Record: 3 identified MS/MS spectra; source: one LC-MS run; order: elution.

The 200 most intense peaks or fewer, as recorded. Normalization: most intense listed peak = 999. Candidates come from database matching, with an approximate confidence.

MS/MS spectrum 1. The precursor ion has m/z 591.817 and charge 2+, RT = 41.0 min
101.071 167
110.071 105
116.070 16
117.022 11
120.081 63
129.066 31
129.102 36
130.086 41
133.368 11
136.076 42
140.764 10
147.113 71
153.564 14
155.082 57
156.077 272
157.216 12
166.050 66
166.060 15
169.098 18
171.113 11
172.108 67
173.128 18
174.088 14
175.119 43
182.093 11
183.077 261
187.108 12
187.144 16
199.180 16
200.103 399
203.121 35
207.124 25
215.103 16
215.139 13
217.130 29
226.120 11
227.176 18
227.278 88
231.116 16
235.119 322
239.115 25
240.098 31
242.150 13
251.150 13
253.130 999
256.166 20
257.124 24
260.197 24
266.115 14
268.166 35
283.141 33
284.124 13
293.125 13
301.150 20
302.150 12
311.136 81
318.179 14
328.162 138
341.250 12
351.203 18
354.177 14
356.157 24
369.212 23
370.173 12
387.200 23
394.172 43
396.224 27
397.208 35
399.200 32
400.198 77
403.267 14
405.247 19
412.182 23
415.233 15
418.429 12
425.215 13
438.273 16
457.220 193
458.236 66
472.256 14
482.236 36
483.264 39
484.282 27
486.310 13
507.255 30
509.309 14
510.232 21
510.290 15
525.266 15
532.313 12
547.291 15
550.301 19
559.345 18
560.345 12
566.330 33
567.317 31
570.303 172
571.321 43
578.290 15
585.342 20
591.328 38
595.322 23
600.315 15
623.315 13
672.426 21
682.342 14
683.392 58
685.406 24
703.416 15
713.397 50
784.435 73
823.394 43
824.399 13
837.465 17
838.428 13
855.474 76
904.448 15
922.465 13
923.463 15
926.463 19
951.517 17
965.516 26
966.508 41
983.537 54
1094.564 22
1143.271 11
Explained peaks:
m/z 156.077: y1+
m/z 253.130: y2+
m/z 400.198: y3+
m/z 457.220: y4+
m/z 570.303: y5+
m/z 683.392: y6+
m/z 784.435: y7+
m/z 855.474: y8+
m/z 983.537: y9+
m/z 200.103: b2+
m/z 328.162: b3+
m/z 399.200: b4+
m/z 235.119: y2-H2O+
m/z 837.465: y8-H2O+
m/z 965.516: y9-H2O+
m/z 966.508: y9-NH3+
m/z 483.264: y9-H2O++
m/z 1094.564: y10-NH3+
m/z 547.291: y10-H2O++
m/z 182.093: b2-H2O+
m/z 183.077: b2-NH3+
m/z 311.136: b3-NH3+
m/z 482.236: b5-H2O+
m/z 595.322: b6-H2O+
m/z 172.108: a2+
m/z 171.113: internal LG
m/z 187.144: internal TL-CO
m/z 199.180: internal LL-CO
m/z 215.139: internal TL
m/z 227.176: internal LL
m/z 257.124: internal QQ
m/z 283.141: internal QAT-H2O
m/z 301.150: internal QAT
m/z 302.150: internal GFP
m/z 318.179: internal LGF
m/z 415.233: internal LGFP
m/z 101.071: imm(Q)
m/z 110.071: imm(H)
m/z 120.081: imm(F)
Candidate: AQQATLLGFPH
Match confidence: high, 99%
Modified residues: none | Theoretical neutral mass: 1181.6193 Da | Bonds covered: 9 of 10 | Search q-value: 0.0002 | Stretches of unproven order: A1-Q2

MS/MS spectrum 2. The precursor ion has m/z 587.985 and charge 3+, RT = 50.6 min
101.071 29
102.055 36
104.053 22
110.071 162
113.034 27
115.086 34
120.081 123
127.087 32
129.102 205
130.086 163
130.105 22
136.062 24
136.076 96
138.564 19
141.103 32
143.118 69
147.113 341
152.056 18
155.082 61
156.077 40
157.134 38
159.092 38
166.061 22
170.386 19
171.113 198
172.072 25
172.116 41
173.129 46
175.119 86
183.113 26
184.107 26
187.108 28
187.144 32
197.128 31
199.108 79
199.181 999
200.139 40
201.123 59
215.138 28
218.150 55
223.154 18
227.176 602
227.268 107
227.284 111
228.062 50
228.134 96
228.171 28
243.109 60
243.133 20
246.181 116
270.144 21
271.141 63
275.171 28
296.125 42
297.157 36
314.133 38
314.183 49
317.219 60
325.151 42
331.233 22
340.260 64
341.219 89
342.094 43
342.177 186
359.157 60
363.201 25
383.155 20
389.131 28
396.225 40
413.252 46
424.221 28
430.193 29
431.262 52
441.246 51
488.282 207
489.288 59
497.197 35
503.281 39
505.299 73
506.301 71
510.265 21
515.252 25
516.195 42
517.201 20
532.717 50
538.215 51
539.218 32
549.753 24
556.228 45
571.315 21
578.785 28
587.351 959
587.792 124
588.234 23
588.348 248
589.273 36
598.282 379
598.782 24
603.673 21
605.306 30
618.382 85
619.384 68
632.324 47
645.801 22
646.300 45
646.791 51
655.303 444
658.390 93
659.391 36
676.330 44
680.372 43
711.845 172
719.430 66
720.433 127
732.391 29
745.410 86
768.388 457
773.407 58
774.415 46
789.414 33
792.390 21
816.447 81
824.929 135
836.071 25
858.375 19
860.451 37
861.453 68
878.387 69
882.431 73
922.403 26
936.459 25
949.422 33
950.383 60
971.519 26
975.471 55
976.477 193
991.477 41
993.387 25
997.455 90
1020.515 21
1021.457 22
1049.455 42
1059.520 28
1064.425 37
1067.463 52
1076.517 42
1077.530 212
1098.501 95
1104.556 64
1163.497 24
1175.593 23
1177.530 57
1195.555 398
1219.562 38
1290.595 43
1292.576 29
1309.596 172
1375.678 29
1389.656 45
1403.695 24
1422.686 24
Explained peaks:
m/z 147.113: y1+
m/z 246.181: y2+
m/z 317.219: y3+
m/z 431.262: y4+
m/z 488.282: y5+
m/z 658.390: y7+
m/z 860.451: y9+
m/z 997.455: y10+
m/z 1098.501: y11+
m/z 549.753: y11++
m/z 1195.555: y12+
m/z 598.282: y12++
m/z 1309.596: y13+
m/z 655.303: y13++
m/z 1422.686: y14+
m/z 711.845: y14++
m/z 768.388: y15++
m/z 824.929: y16++
m/z 227.176: b2+
m/z 340.260: b3+
m/z 1104.556: b10+
m/z 1175.593: b11+
m/z 129.102: y1-H2O+
m/z 130.086: y1-NH3+
m/z 228.171: y2-H2O+
m/z 413.252: y4-H2O+
m/z 1292.576: y13-NH3+
m/z 646.300: y13-H2O++
m/z 646.791: y13-NH3++
m/z 971.519: b9-H2O+
m/z 199.181: a2+
m/z 143.118: internal AV-CO
m/z 171.113: internal AV
m/z 172.072: internal GN
m/z 199.108: internal PT
m/z 200.139: internal IN-CO
m/z 228.134: internal IN
m/z 243.109: internal GNA
m/z 271.141: internal VGN
m/z 341.219: internal LIN
m/z 342.177: internal AVGN
m/z 130.105: y1-H2O+ isotope
m/z 172.116: internal AV isotope
m/z 489.288: y5+ isotope
m/z 598.782: y12++ isotope
m/z 659.391: y7+ isotope
Candidate: ILLINPTDSDAVGNAVK plus a sodium ion in place of a proton (+21.982 Da), site not determined
Match confidence: fairly high, 90%

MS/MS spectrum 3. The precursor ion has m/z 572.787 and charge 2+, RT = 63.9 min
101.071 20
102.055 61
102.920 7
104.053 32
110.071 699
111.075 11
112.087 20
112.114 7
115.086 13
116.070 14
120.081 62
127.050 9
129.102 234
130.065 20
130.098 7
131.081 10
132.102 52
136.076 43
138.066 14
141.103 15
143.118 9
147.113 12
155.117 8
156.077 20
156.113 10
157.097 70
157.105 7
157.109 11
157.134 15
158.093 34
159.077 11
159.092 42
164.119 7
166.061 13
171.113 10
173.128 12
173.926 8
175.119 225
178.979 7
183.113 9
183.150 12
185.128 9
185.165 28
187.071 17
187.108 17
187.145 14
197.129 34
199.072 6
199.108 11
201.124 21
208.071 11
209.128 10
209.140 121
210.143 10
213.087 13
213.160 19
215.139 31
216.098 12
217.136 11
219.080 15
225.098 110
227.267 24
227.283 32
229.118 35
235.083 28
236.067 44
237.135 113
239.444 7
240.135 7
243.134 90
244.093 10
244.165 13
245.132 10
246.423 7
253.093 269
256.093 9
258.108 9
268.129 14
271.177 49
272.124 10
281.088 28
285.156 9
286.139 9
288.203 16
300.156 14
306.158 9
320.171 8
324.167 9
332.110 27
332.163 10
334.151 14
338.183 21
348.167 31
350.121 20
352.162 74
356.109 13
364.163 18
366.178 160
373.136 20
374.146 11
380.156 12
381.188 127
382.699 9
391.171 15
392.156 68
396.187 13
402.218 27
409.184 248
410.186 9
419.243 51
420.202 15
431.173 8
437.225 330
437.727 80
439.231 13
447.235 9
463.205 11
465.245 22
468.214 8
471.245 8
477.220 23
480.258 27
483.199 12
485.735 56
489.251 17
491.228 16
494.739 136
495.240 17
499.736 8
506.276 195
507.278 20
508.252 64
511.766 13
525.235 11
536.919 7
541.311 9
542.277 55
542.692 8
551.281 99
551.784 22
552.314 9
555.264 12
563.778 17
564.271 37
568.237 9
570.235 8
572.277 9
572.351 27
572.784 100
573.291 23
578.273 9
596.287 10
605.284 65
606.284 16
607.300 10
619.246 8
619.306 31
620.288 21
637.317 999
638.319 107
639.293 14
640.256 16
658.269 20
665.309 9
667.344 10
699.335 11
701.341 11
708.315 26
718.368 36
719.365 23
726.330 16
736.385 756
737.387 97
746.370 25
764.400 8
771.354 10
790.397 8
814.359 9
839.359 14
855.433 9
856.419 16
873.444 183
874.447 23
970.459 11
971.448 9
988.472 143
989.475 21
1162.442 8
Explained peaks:
m/z 175.119: y1+
m/z 288.203: y2+
m/z 419.243: y3+
m/z 506.276: y4+
m/z 637.317: y5+
m/z 736.385: y6+
m/z 873.444: y7+
m/z 437.225: y7++
m/z 988.472: y8+
m/z 494.739: y8++
m/z 157.097: b1+
m/z 272.124: b2+
m/z 409.184: b3+
m/z 508.252: b4+
m/z 639.293: b5+
m/z 726.330: b6+
m/z 157.109: y1-H2O+
m/z 158.093: y1-NH3+
m/z 271.177: y2-NH3+
m/z 402.218: y3-NH3+
m/z 489.251: y4-NH3+
m/z 245.132: y4-NH3++
m/z 619.306: y5-H2O+
m/z 620.288: y5-NH3+
m/z 718.368: y6-H2O+
m/z 855.433: y7-H2O+
m/z 856.419: y7-NH3+
m/z 971.448: y8-NH3+
m/z 391.171: b3-H2O+
m/z 708.315: b6-H2O+
m/z 839.359: b7-H2O+
m/z 129.102: a1+
m/z 381.188: a3+
m/z 480.258: a4+
m/z 563.778: parent-H2O++
m/z 564.271: parent-NH3++
m/z 572.784: parent++
m/z 209.140: internal HV-CO
m/z 219.080: internal MS
m/z 225.098: internal DH-CO
m/z 237.135: internal HV
m/z 253.093: internal DH
m/z 332.110: internal MSM-H2O
m/z 332.163: internal SML
m/z 350.121: internal MSM
m/z 352.162: internal DHV
m/z 463.205: internal MSML
m/z 483.199: internal DHVM
m/z 104.053: imm(M)
m/z 110.071: imm(H)
m/z 112.087: imm(R-NH3)
m/z 111.075: imm(H) isotope
m/z 210.143: internal HV-CO isotope
m/z 410.186: b3+ isotope
m/z 437.727: y7++ isotope
m/z 495.240: y8++ isotope
m/z 507.278: y4+ isotope
m/z 573.291: parent++ isotope
m/z 638.319: y5+ isotope
m/z 719.365: y6-H2O+ isotope
m/z 737.387: y6+ isotope
m/z 874.447: y7+ isotope
m/z 989.475: y8+ isotope
Candidate: [Carbamyl]-IDHVMSMLR
Match confidence: fairly high, 90%
Modified residues: carbamylation on the N-terminus | Theoretical neutral mass: 1143.5529 Da | Bonds covered: 8 of 8 | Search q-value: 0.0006 | Stretches of unproven order: none

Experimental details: The proteins had been digested by trypsin. Peptides were fragmented with HCD.